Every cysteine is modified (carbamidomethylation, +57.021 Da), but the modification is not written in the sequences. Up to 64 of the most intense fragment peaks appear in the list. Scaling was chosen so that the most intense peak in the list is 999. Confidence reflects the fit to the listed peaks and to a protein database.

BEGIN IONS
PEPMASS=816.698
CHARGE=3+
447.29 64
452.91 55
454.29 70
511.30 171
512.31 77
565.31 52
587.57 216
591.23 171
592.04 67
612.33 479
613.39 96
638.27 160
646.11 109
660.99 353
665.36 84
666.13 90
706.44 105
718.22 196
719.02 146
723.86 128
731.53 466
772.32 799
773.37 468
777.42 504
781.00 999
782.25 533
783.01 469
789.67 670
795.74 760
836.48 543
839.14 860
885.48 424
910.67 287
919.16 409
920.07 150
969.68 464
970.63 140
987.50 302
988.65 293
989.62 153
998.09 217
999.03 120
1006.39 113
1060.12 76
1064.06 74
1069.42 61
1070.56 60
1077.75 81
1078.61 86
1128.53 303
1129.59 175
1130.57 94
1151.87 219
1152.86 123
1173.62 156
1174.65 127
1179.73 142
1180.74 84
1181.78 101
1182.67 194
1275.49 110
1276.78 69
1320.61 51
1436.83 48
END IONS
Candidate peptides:
1) TPLQHEAPLWM(ox)DQLCTGCM(ox)K: near certain, 99%
Formula: C103H162N28O33S4
Calculated monoisotopic mass: 2447.0742 Da
Cleavages seen: 12 of 19
From protein: 5'-nucleotidase domain-containing protein 2 (NT5DC2, Q9H857)
Position in protein: 490-509
Taxon: Homo sapiens
Order taken from the database: T1-E6, P8-L9, C18-M19
Identified fragments: 839.14 = b14++, 772.32 = y6, 836.48 = y13++, 782.25 = b13++, 777.42 = b7, 612.33 = y5, 773.37 = y6 isotope, 731.53 = y11++, 969.68 = b16++, 885.48 = y7, 919.16 = b15++, 660.99 = b11++, 1128.53 = y9, 987.50 = b9, 1151.87 = b19++, 998.09 = b17++, 587.57 = b10++, 718.22 = b12++, 1129.59 = y9 isotope, 511.30 = y4, 638.27 = y10++, 1173.62 = b10, 1174.65 = b10 isotope, 1275.49 = y10, 706.44 = b6, 613.39 = y5 isotope, 512.31 = y4 isotope, 1060.12 = y17-H2O++, 454.29 = y3, 1320.61 = b11

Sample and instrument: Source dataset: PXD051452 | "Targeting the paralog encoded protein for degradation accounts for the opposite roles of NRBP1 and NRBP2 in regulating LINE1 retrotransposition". Species: Homo sapiens. Sample conditions: strain: MCF-7; material: cells; extract: immunoprecipitate, in-gel trypsin digest. Proteins were subjected to digestion with trypsin. MS2 resolution: low (0.5 m/z tolerance).